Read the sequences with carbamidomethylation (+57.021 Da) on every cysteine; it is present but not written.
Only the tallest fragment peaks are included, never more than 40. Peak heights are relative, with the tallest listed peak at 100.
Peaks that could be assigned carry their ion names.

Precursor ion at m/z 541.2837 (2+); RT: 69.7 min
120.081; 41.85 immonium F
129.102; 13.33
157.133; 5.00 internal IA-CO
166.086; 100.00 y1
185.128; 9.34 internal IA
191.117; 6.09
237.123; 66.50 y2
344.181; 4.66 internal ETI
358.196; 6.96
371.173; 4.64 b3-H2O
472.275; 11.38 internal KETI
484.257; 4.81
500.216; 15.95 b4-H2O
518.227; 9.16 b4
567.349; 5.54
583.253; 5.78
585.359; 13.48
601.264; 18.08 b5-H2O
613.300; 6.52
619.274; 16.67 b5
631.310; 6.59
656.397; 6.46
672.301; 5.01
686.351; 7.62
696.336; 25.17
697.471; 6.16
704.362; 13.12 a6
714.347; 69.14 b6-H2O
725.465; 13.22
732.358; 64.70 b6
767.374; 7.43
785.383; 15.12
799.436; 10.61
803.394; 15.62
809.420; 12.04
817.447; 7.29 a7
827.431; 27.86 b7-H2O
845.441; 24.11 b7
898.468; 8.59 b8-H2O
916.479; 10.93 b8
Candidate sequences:
  EMKETIIAF 0.99
Monoisotopic mass: 1080.5525 Da; Error: +0.3 ppm; Bond coverage: 5 of 8; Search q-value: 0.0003; From protein: Eukaryotic translation initiation factor 3 subunit B (EIF3B, P55884); Measured neutral mass: 1080.553 Da; Order not fixed by the main ion series: E1-E4

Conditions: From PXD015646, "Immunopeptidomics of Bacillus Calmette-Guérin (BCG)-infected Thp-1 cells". Conditions of this sample: organism: Homo sapiens infected with Mycobacterium bovis BCG; strain: THP-1; material: macrophage-like cells (PMA-differentiated); treatment: infection with BCG-GFP; extract: HLA class I-bound peptides (W6/32 immunoprecipitation); fraction: pooled odd HPLC fractions. Was there a digestion step? No, the peptides were measured without protease treatment. The measurements were made on Orbitrap Fusion Lumos.